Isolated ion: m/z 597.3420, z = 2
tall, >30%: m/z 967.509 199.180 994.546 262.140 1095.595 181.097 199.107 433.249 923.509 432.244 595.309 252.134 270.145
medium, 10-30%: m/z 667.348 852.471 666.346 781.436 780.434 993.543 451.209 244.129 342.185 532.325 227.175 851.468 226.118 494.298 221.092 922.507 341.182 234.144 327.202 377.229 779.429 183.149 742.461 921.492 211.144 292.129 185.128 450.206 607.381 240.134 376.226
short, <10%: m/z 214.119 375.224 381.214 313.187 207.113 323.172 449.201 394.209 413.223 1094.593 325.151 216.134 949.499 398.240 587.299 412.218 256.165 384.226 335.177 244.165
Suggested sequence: LLGSSEILFSK (99%)
Mods: none
Precursor error: -0.7 ppm
Share of listed intensity explained: 22%
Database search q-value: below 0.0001
Taxon: Chlorobaculum tepidum
Precursor neutral mass: 1192.669 Da
Residues whose order the peaks leave open: G3-E6, S10-K11
Fragment annotation:
- a2, 199.18
- y2-18, 216.13
- b2, 227.18
- y2, 234.14
- y3, 381.21
- y4, 494.30
- b6, 587.30
- y5, 607.38
- y9-18, 949.50
- y9, 967.51

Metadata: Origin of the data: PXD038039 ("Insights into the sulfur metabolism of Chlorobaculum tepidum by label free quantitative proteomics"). The analysed material came from Chlorobaculum tepidum TLS. The sample: material: whole cell lysate; time: 40 hours post incubation. The digest was prepared with trypsin. For these spectra the fragmentation method was HCD.